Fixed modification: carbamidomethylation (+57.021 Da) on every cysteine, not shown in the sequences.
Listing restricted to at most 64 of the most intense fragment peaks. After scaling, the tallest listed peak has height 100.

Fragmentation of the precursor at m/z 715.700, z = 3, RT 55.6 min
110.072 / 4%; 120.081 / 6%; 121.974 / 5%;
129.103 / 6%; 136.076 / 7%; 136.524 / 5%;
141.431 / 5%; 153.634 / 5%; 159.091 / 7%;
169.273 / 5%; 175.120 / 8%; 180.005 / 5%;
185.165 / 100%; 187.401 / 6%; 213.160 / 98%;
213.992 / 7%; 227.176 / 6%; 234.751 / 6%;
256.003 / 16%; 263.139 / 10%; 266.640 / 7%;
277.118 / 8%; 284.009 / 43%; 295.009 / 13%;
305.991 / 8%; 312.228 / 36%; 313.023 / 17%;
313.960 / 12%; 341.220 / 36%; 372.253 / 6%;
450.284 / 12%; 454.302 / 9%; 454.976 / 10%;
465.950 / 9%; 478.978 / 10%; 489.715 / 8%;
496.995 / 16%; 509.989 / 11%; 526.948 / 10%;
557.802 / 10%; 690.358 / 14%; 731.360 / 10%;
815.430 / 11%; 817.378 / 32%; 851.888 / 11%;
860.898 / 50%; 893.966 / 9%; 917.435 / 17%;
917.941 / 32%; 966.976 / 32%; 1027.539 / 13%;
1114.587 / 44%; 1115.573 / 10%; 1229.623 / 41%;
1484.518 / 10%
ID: VIVLSGDTMN(+0.98)STFSEIFRK, 99%
Mods: deamidation on N10
Elemental formula: C95H153N23O31S
Calculated monoisotopic mass: 2144.0824 Da
Protein: Transketolase-like protein 2 (TKTL2, Q9H0I9)
Protein positions: 339-357
Order not shown by the fragments: V1-I2, G6-D7, T8-M9, T12-I16, F17-K19
Marked peaks: 120.081 imm(F); 129.103 y1-H2O; 185.165 a2; 213.160 b2; 312.228 b3; 450.284 y3; 557.802 y9^2+; 731.360 y12^2+; 817.378 y14^2+; 851.888 y15-H2O^2+; 860.898 y15^2+; 917.435 y16^2+; 917.941 y16^2+ isotope; 966.976 y17^2+; 1027.539 y8; 1114.587 y9; 1229.623 y10

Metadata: Biological source: Homo sapiens. The digestion used trypsin. Ion dissociation was performed by HCD.